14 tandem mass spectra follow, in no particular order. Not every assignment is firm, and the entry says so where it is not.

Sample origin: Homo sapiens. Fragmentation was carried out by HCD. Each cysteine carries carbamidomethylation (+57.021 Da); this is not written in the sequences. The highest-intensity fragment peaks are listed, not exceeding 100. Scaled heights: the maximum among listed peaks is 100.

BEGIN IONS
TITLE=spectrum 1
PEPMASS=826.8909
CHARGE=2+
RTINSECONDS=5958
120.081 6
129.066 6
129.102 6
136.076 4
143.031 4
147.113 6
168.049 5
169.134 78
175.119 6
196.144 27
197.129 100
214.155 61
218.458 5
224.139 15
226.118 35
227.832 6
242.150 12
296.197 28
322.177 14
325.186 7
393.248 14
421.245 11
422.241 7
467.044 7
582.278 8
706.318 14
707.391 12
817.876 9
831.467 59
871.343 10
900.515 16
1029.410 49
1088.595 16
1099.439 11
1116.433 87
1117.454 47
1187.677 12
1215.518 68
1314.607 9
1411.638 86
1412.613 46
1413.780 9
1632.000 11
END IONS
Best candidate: QLPVVSGTCECFQK (0.99)
Molecular formula: C70H113N19O23S2; Share of listed intensity explained: 66%; Protein match: Perilipin-1 (PLIN1, O60240); Taxon: Homo sapiens; Measured neutral mass: 1651.767 Da
Fragment matches: 197.129: internal PV | 1116.433: y9 | 1411.638: y12 | 169.134: internal PV-CO | 1215.518: y10 | 214.155: a2 | 1029.410: y8 | 296.197: internal PVV | 224.139: b2-H2O | 322.177: b3-NH3 | 706.318: y12²⁺ | 242.150: b2 | 421.245: b4-NH3 | 1099.439: y9-NH3 | 871.343: y6 | 1314.607: y11 | 817.876: precursor-H2O²⁺ | 582.278: y4 | 422.241: y3 | 120.081: immonium F | 129.102: y1-H2O | 147.113: y1

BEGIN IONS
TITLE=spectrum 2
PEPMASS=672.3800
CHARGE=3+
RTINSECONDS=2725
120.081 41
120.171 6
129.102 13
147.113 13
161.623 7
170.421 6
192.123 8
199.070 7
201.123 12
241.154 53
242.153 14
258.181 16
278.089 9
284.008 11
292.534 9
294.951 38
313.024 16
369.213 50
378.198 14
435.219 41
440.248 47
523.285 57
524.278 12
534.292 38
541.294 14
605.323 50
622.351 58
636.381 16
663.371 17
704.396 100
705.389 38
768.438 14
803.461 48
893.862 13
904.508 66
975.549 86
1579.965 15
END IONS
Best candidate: (ac)-EKSQGKVLQATVVAVGSGSK (0.90)
Molecular formula: C86H151N25O30; Share of listed intensity explained: 45%; Protein match: 10 kDa heat shock protein, mitochondrial (HSPE1, P61604); Taxon: Homo sapiens; Measured neutral mass: 2014.118 Da
Fragment matches: 704.396: y8 | 975.549: y11 | 904.508: y10 | 605.323: y7 | 803.461: y9 | 435.219: y5 | 534.292: y6 | 378.198: y4 | 147.113: y1 | 129.102: y1-H2O | 201.123: internal TV

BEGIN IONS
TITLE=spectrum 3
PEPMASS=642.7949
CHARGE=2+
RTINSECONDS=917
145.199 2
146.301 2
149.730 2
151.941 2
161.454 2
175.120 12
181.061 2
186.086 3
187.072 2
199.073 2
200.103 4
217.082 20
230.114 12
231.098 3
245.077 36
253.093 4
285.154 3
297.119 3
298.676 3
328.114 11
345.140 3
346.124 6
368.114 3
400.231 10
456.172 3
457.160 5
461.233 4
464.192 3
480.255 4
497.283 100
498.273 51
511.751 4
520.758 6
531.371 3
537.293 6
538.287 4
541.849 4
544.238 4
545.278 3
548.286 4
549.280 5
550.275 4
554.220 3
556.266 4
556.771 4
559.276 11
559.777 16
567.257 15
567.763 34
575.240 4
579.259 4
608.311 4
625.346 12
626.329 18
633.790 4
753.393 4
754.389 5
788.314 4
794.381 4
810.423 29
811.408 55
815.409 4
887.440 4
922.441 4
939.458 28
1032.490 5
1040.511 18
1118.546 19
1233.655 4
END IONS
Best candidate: DETQGQQ(deam)PPQR (0.70) or DETQGQ(deam)QPPQR (0.25)
Too few site-determining ions to place the modification firmly.
Protein match: Y-box-binding protein 1 (YBX1, P67809); Taxon: Homo sapiens; Measured neutral mass: 1283.575 Da
Fragment matches (top candidate): 497.283: y4 | 811.408: y7 | 245.077: b2 | 939.458: y8 | 217.082: a2 | 1040.511: y9 | 626.329: y5 | 175.120: y1 | 230.114: internal TQ | 328.114: b3-H2O | 400.231: y3 | 346.124: b3 | 520.758: y9²⁺ | 457.160: b4-NH3 | 754.389: y6 | 794.381: y7-NH3 | 511.751: y9-H2O²⁺ | 788.314: b7 | 480.255: y4-NH3 | 633.790: precursor-H2O²⁺ | 922.441: y8-NH3 | 231.098: internal ET | 456.172: b4-H2O | 186.086: internal QG

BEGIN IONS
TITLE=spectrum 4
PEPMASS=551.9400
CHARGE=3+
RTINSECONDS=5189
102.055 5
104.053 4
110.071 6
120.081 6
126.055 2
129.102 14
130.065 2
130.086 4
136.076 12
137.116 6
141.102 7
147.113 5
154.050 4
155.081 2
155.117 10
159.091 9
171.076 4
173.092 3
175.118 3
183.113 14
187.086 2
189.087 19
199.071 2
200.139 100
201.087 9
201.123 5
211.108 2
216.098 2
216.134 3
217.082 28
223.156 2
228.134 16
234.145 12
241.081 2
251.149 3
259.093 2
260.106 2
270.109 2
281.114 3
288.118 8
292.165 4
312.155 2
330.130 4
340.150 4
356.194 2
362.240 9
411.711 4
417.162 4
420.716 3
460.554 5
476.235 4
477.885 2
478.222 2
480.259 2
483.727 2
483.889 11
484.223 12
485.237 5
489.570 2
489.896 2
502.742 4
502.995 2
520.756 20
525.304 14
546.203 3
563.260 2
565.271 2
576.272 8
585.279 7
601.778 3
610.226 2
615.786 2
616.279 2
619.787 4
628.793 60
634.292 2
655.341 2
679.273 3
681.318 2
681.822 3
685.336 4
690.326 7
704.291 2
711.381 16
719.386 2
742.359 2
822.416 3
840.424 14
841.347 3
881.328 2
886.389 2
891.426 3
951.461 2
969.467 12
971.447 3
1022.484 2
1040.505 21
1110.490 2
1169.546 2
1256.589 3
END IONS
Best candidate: (ac)-KNISEAEEWYKSK (0.85)
Molecular formula: C74H112N18O25; Share of listed intensity explained: 45%; Protein match: Desmin (DES, P17661); Taxon: Homo sapiens; Measured neutral mass: 1652.798 Da
Fragment matches: 628.793: y10²⁺ | 1040.505: y8 | 520.756: y8²⁺ | 711.381: y5 | 129.102: y1-H2O | 840.424: y6 | 525.304: y4 | 234.145: y2 | 969.467: y7 | 136.076: immonium Y | 159.091: immonium W | 362.240: y3 | 288.118: internal SEA | 576.272: y9-H2O²⁺ | 585.279: y9²⁺ | 102.055: immonium E | 147.113: y1 | 485.237: y7²⁺ | 476.235: y7-H2O²⁺ | 411.711: y6-H2O²⁺ | 330.130: internal EAE | 619.787: y10-H2O²⁺ | 685.336: y11²⁺ | 130.086: y1-NH3 | 417.162: internal SEAE | 822.416: y6-H2O | 1256.589: y10 | 216.134: y2-H2O | 420.716: y6²⁺ | 951.461: y7-H2O | 1022.484: y8-H2O | 742.359: y12²⁺ | 356.194: y5²⁺ | 270.109: internal SEA-H2O | 1169.546: y9

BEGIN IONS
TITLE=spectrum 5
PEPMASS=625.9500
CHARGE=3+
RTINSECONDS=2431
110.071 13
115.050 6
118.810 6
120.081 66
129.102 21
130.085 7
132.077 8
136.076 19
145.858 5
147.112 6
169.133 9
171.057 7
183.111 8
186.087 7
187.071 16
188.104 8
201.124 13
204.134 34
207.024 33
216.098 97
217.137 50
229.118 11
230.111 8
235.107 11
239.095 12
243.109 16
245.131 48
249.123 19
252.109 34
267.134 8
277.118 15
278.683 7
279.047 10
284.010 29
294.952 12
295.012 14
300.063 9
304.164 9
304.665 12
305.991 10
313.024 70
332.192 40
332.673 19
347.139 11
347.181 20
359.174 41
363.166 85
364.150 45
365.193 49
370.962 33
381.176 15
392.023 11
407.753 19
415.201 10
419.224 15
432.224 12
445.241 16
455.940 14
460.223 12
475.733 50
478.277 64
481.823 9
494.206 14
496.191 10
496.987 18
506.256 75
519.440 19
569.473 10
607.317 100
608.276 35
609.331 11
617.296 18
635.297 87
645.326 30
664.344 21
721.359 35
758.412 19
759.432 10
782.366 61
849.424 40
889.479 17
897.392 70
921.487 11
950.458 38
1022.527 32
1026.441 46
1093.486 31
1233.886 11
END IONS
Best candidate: HNLLEGGQEDFESSGAGK isolated at M+1 (0.80) or HNLLEGGQ(deam)EDFESSGAGK (0.05)
The 1 Da shift has two readings: isotope or deamidation.
Protein match: Keratin, type I cytoskeletal 9 (KRT9, P35527); Taxon: Homo sapiens; Measured neutral mass: 1874.828 Da (M+1 peak)
Fragment matches (top candidate): 607.317: b5 | 216.098: internal SGA | 635.297: y7 | 506.256: y6 | 897.392: y9 | 120.081: immonium F | 478.277: b4 | 782.366: y8 | 365.193: b3 | 1026.441: y10 | 364.150: internal FES | 849.424: b8 | 332.192: y4 | 721.359: b7 | 252.109: b2 | 204.134: y2 | 1093.486: b10 | 129.102: y1-H2O | 664.344: b6 | 347.181: b3-H2O | 332.673: b6²⁺ | 249.123: internal FE-CO | 243.109: internal GGQ | 187.071: internal EG | 419.224: y5 | 277.118: internal FE | 110.071: immonium H | 304.665: b5²⁺ iso1 | 304.164: b5²⁺ | 186.087: internal GQ | 130.085: y1-NH3 | 115.050: internal GG | 147.112: y1

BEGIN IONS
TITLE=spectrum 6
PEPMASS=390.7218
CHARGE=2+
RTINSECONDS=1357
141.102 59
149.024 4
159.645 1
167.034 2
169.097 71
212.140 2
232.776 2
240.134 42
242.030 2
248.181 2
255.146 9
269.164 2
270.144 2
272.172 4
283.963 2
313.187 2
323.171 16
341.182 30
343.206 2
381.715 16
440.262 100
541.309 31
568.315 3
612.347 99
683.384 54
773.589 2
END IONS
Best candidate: PAATPAPR (0.99)
Molecular formula: C34H57N11O10; Share of listed intensity explained: 96%; Protein match: CMT1A duplicated region transcript 15 protein (CDRT15, Q96T59); Taxon: Homo sapiens; Measured neutral mass: 779.429 Da
Fragment matches: 440.262: y4 | 612.347: y6 | 169.097: b2 | 141.102: a2 | 683.384: y7 | 240.134: b3 | 541.309: y5 | 341.182: b4 | 323.171: b4-H2O | 381.715: precursor-H2O²⁺ | 255.146: y2-NH3 | 272.172: y2 | 212.140: a3 | 343.206: y3 | 270.144: internal ATP | 313.187: a4

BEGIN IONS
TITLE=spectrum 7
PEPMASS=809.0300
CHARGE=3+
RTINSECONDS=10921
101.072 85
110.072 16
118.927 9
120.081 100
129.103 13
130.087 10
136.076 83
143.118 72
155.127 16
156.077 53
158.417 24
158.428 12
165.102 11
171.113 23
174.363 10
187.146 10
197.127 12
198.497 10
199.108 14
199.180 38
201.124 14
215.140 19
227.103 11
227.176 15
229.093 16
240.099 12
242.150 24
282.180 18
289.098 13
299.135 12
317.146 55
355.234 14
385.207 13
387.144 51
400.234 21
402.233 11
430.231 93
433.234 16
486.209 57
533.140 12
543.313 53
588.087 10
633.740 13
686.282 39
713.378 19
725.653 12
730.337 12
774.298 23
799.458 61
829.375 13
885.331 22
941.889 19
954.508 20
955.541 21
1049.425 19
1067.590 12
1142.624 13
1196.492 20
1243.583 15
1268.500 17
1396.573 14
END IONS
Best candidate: TSQLIPEMQ(deam)EAFFQCQVCAH (0.65) or TSQLIPEMQEAFFQCQVCAH isolated at M+1 (0.35)
The 1 Da shift has two readings: isotope or deamidation.
Protein match: DNA replication licensing factor MCM4 (MCM4, P33991); Taxon: Homo sapiens; Measured neutral mass: 2424.068 Da
Fragment matches (top candidate): 120.081: immonium F | 430.231: b4 | 101.072: immonium Q | 486.209: y4 | 317.146: b3 | 156.077: y1 | 543.313: b5 | 387.144: y3 | 774.298: y6 | 885.331: y7-NH3 | 1196.492: y9 | 941.889: y15²⁺ | 1049.425: y8 | 110.072: immonium H | 1396.573: y11 | 355.234: internal QLI | 299.135: b3-H2O | 402.233: a4

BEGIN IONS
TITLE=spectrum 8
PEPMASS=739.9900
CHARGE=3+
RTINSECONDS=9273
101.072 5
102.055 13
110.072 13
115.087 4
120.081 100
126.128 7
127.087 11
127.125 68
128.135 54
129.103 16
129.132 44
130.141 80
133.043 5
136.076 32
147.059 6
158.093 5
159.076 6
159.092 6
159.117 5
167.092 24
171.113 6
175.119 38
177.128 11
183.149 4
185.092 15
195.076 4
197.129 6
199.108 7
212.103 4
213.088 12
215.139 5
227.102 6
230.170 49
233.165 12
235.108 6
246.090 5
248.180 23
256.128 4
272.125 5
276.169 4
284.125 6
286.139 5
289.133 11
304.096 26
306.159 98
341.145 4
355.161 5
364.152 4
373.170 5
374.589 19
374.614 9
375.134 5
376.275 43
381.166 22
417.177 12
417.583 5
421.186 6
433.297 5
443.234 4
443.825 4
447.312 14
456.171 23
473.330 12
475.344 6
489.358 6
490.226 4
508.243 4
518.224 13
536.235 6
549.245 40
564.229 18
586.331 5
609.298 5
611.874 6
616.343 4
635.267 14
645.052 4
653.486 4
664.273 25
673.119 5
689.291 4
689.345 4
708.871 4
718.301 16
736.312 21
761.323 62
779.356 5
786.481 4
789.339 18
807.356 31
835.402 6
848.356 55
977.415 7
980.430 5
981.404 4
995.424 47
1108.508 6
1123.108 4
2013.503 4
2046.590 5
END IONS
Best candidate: (carb)-TPSSYEAAMELFSPDQDMR (0.90)
Molecular formula: C93H140N24O35S2; Share of listed intensity explained: 42%; Protein match: Uteroglobin (SCGB1A1, P11684); Taxon: Homo sapiens; Measured neutral mass: 2216.948 Da
Fragment matches: 120.081: immonium F | 306.159: y2 | 761.323: y6 | 848.356: y7 | 995.424: y8 | 549.245: y4 | 175.119: y1 | 136.076: immonium Y | 664.273: y5 | 456.171: internal PDQD | 381.166: y6²⁺ | 564.229: internal PSSYE | 635.267: internal PSSYEA | 102.055: immonium E | 289.133: y2-NH3 | 977.415: y8-H2O | 1108.508: y9 | 421.186: y3 | 158.093: y1-NH3 | 101.072: immonium Q | 272.125: internal PSS | 375.134: internal QDM | 341.145: internal PDQ | 981.404: b9 | 364.152: internal YEA

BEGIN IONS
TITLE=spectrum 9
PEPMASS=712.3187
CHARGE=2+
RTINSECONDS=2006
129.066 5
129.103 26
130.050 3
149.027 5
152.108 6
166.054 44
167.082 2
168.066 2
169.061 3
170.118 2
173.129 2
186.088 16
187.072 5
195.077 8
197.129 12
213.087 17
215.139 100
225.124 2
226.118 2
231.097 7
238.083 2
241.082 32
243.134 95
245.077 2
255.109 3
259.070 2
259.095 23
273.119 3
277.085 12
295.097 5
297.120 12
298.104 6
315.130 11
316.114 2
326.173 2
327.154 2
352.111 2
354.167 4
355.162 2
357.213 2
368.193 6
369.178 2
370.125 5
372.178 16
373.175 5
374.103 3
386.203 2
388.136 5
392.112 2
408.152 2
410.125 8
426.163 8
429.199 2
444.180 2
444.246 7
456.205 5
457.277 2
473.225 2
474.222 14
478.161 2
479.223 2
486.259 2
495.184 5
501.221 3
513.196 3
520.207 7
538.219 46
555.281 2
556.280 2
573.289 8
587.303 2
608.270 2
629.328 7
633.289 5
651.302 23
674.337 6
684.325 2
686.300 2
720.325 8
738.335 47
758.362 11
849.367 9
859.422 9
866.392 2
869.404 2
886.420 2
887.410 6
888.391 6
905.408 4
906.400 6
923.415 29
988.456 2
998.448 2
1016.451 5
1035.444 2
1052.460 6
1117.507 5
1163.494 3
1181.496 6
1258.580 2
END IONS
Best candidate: LEEEGQSLKDEM(ox) (0.99)
Molecular formula: C57H94N14O26S; Share of listed intensity explained: 77%; Protein match: Glial fibrillary acidic protein (GFAP, P14136); Taxon: Homo sapiens; Measured neutral mass: 1422.623 Da
Fragment matches: 215.139: a2 | 243.134: b2 | 738.335: y6 | 538.219: y4 | 166.054: y1 | 241.082: internal EE-H2O | 923.415: y8 | 651.302: y5 | 259.095: internal EE | 372.178: b3 | 186.088: internal GQ | 474.222: y4-CH4SO | 277.085: y2-H2O | 297.120: internal EGQ-H2O | 315.130: internal EGQ | 859.422: y8-CH4SO | 849.367: y7-NH3 | 410.125: y3 | 720.325: y6-H2O | 444.246: internal SLKD | 231.097: y2-CH4SO | 520.207: y4-H2O | 674.337: y6-CH4SO | 298.104: internal EEG-H2O | 1052.460: y9 | 1181.496: y10 | 373.175: internal KDE | 388.136: internal EEE | 633.289: y5-H2O | 187.072: internal EG | 295.097: y2 | 370.125: internal EEE-H2O | 1117.507: y10-CH4SO | 354.167: b3-H2O | 905.408: y8-H2O | 255.109: internal GQS-H2O | 501.221: b4 | 273.119: internal GQS | 169.061: internal EG-H2O | 1163.494: y10-H2O | 355.162: internal KDE-H2O | 392.112: y3-H2O | 357.213: internal LKD | 316.114: internal EEG | 988.456: y9-CH4SO | 486.259: internal LKDE | 886.420: b8 | 1258.580: b11 | 473.225: a4 | 587.303: y5-CH4SO | 686.300: b6 | 866.392: y7 | 386.203: internal GQSL | 225.124: b2-H2O | 245.077: internal DE | 457.277: internal QSLK

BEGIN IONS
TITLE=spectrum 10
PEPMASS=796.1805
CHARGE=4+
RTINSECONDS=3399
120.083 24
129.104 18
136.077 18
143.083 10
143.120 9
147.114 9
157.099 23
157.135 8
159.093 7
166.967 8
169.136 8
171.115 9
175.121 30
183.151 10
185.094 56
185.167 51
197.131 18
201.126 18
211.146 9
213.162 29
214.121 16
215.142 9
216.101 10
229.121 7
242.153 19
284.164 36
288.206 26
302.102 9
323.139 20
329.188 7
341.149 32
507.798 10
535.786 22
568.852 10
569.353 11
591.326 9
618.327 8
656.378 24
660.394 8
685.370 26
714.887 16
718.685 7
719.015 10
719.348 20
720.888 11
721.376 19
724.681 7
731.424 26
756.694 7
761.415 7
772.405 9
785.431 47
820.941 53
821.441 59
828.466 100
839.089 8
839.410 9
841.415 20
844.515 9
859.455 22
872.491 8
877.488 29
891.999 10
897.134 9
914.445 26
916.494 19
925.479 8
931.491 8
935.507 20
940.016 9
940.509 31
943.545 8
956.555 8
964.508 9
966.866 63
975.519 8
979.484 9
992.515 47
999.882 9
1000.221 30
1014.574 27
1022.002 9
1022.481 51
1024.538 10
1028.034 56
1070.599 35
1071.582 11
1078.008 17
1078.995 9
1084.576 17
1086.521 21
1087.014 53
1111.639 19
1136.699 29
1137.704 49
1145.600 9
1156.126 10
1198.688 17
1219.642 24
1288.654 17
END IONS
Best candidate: SPVPILHGAAALADDLAEELQNKPLNSEIR (0.99)
Molecular formula: C139H229N39O46; Share of listed intensity explained: 42%; Protein match: MAGUK p55 subfamily member 7 (MPP7, Q5T2T1); Taxon: Homo sapiens; Measured neutral mass: 3180.693 Da
Fragment matches: 828.466: y7 | 966.866: y27³⁺ | 821.441: y14²⁺ iso1 | 185.094: b2 | 1028.034: y18²⁺ | 820.941: y14²⁺ | 785.431: b23³⁺ | 284.164: b3 | 1070.599: y9 | 175.121: y1 | 877.488: y15²⁺ | 1014.574: b11 | 731.424: y6 | 288.206: y2 | 1219.642: y23²⁺ | 656.378: y11²⁺ | 157.099: a2 | 1084.576: y19²⁺ | 1198.688: b13 | 714.887: b15²⁺ | 214.121: internal AAA | 507.798: b11²⁺ | 591.326: y10-NH3²⁺ | 302.102: internal ADD | 999.882: y28³⁺ | 943.545: b10 | 956.555: y8 | 618.327: y5

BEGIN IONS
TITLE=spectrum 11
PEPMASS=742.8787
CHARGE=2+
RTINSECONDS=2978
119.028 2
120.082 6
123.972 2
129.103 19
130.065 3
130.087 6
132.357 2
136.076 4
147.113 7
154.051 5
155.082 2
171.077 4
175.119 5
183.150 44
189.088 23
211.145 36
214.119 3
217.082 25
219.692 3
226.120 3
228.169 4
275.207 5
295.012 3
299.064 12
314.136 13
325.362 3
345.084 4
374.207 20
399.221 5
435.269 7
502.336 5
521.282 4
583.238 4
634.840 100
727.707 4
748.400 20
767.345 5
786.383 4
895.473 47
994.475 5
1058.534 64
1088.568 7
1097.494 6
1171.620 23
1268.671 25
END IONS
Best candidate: SEPLYFMDNLKK (0.99)
Molecular formula: C68H105N15O20S; Share of listed intensity explained: 83%; Protein match: Long-chain fatty acid transport protein 6 (SLC27A6, Q9Y2P4); Taxon: Homo sapiens; Measured neutral mass: 1483.743 Da
Fragment matches: 634.840: y10²⁺ | 1058.534: y8 | 895.473: y7 | 183.150: internal PL-CO | 211.145: internal PL | 217.082: b2 | 1268.671: y10 | 189.088: a2 | 1171.620: y9 | 748.400: y6 | 374.207: internal PLY | 129.103: y1-H2O | 314.136: b3 | 147.113: y1 | 120.082: immonium F | 130.087: y1-NH3 | 502.336: y4 | 767.345: internal PLYFMD | 275.207: y2 | 136.076: immonium Y

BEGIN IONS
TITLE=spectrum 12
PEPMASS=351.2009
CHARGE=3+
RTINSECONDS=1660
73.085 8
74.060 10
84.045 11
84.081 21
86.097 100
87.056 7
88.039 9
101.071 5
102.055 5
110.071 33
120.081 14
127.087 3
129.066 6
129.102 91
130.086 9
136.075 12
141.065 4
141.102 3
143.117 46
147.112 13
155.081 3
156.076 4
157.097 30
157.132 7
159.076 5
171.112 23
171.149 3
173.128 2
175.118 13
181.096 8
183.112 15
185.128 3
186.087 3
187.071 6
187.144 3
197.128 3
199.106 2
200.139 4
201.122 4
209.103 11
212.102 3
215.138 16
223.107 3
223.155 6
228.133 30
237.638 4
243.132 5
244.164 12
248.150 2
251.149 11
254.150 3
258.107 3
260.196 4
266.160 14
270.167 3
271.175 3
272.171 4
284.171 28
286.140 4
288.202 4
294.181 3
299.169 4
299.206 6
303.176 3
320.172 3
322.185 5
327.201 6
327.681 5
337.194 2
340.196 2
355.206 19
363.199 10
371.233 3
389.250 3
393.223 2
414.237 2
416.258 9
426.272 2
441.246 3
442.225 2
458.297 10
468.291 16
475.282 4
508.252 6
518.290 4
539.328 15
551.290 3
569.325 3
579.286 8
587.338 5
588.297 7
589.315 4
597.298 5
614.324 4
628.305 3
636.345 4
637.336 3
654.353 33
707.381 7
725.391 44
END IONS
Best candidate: VAGVAN(deam)ALAHK (0.99)
Molecular formula: C46H78N14O14; Share of listed intensity explained: 67%; Measured neutral mass: 1050.581 Da
Fragment matches: 86.097: immonium L/I | 129.102: y1-H2O | 143.117: a2 | 725.391: y7 | 654.353: y6 | 110.071: immonium H | 157.097: internal GV | 228.133: b3 | 284.171: y2 | 171.112: b2 | 84.081: immonium K-NH3 | 355.206: y3 | 468.291: y4 | 539.328: y5 | 266.160: y2-H2O | 147.112: y1 | 209.103: internal AH | 74.060: y1²⁺ | 363.199: y7²⁺ | 130.086: y1-NH3 | 157.132: internal AL-CO | 187.071: internal AN(deam) | 327.201: b4 | 299.206: a4 | 129.066: internal AG | 322.185: internal LAH | 101.071: internal AG-CO | 327.681: y6²⁺ | 159.076: internal AN(deam)-CO | 299.169: internal AGVA | 200.139: a3 | 286.140: internal VAN(deam) | 185.128: internal AL | 258.107: internal AN(deam)A | 441.246: y9²⁺ | 270.167: y5²⁺ | 337.194: y3-H2O | 393.223: internal ALAH

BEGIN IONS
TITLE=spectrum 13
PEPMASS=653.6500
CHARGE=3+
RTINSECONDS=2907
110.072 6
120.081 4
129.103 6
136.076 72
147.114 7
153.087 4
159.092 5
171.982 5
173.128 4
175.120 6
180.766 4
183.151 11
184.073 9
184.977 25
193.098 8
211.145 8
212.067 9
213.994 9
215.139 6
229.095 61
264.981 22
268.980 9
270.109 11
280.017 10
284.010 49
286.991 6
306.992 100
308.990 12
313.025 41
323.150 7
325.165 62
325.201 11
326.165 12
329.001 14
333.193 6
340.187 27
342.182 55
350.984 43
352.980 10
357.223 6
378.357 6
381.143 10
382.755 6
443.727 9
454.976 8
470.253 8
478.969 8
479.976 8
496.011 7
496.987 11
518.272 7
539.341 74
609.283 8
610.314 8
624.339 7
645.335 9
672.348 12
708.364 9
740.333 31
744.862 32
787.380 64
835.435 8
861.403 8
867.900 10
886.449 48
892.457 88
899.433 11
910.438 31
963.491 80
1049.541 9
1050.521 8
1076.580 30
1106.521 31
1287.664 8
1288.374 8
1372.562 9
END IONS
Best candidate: MPIEPGDIGYVDTTHWK (0.90)
Molecular formula: C89H131N21O27S; Share of listed intensity explained: 31%; Protein match: Bombesin receptor-activated protein C6orf89 (C6orf89, Q6UWU4); Taxon: Homo sapiens; Measured neutral mass: 1957.928 Da
Fragment matches: 136.076: immonium Y | 787.380: y6 | 342.182: b3 | 886.449: y7 | 744.862: y13²⁺ | 740.333: b7 | 910.438: b9 | 1106.521: y9 | 340.187: internal PIE | 672.348: y5 | 270.109: internal PGD | 443.727: y7²⁺ | 470.253: y3 | 610.314: y10²⁺ | 147.114: y1 | 110.072: immonium H | 333.193: y2 | 129.103: y1-H2O | 159.092: immonium W

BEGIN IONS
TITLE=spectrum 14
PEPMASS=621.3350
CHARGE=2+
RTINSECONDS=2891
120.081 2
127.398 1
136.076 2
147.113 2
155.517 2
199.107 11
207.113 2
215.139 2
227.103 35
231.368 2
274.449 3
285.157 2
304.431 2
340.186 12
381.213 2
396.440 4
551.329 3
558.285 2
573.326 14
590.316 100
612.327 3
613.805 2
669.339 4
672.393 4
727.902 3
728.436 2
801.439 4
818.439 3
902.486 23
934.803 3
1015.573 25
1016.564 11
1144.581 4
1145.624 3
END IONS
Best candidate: PEITEVPESIK (0.99)
Molecular formula: C55H92N12O20; Share of listed intensity explained: 46%; Protein match: CMT1A duplicated region transcript 15 protein (CDRT15, Q96T59); Taxon: Homo sapiens; Measured neutral mass: 1240.655 Da
Fragment matches: 227.103: b2 | 1015.573: y9 | 902.486: y8 | 573.326: y5 | 340.186: b3 | 199.107: a2 | 801.439: y7 | 672.393: y6 | 669.339: b6 | 612.327: precursor-H2O²⁺ | 147.113: y1 | 215.139: internal IT